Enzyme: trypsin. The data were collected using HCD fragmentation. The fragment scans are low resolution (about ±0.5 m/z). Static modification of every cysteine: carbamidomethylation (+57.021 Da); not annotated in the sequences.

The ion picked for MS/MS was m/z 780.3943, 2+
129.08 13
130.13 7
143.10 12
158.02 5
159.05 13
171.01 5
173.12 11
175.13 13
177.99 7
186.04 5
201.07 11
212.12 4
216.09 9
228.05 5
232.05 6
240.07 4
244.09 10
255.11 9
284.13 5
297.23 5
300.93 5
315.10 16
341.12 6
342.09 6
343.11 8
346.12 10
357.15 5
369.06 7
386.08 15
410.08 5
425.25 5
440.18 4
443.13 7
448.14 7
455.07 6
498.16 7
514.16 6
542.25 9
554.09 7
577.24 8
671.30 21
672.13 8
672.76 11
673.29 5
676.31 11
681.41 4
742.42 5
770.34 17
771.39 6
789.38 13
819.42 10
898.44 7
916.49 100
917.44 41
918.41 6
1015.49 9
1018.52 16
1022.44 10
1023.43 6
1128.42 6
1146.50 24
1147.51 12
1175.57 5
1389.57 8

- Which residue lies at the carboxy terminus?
  That is arginine (R).

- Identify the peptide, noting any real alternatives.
  AVGWGATQLVESADR
Est. probability: 0.99

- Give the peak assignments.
  * 175.13 = y1
* 448.14 = y4
* 577.24 = y5
* 676.31 = y6
* 789.38 = y7
* 917.44 = y8
* 1018.52 = y9
* 1146.50 = y11
* 1389.57 = y13
* 171.01 = b2
* 228.05 = b3
* 542.25 = b6
* 158.02 = y1-NH3
* 343.11 = y3-H2O
* 143.10 = a2
* 443.13 = a5
* 514.16 = a6
* 159.05 = imm. W
* 918.41 = y8 iso1
* 1147.51 = y11 iso1